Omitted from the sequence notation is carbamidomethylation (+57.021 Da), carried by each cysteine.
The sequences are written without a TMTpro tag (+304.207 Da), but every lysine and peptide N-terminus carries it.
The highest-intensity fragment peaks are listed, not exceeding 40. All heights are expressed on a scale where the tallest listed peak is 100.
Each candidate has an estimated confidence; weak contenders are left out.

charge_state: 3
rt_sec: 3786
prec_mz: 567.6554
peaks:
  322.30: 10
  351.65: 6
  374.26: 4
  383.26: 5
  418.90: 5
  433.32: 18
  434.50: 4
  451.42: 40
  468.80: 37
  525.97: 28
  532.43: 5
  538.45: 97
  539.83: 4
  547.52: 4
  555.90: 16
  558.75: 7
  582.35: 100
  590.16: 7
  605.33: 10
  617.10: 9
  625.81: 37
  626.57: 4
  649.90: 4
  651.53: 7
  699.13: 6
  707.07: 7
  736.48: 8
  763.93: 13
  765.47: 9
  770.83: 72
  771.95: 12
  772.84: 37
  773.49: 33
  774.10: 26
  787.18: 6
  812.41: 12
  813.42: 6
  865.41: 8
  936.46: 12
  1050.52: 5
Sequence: ANDPYANLSK 0.99
PTMs: only the fixed ones; Explained intensity: 58%; Bonds covered: 6 of 9; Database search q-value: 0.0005; Protein's organism: Mus musculus; Neutral mass: 1699.944 Da; Order not shown by the fragments: A1-D3, P4-Y5
Peak annotations: b8²⁺ = 582.35, y2 = 538.45, y1 = 451.42, b9²⁺ = 625.81, b6²⁺ = 468.80, b7²⁺ = 525.97, y1-H2O or b5²⁺ = 433.32, b6 = 936.46, b3 = 605.33, y4 = 765.47, b9-H2O²⁺ = 617.10, b5 = 865.41, y3 = 651.53, y4²⁺ = 383.26, b7 = 1050.52, y5²⁺ = 418.90, y7-H2O²⁺ = 539.83

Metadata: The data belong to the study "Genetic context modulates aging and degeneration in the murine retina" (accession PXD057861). The sample analysed here came from Mus musculus. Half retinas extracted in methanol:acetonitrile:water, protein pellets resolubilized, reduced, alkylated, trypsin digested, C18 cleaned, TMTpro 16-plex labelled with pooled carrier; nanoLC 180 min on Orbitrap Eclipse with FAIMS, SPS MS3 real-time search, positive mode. The sample: material: retina; mixed conditions: nine mouse strains at 4, 12 and 18 months, both sexes, plus pooled carrier channel. The protein sample was treated with trypsin for digestion. Instrument: Orbitrap Eclipse; fragmentation: CID. Low-resolution MS/MS; allow 0.5 m/z on fragment masses.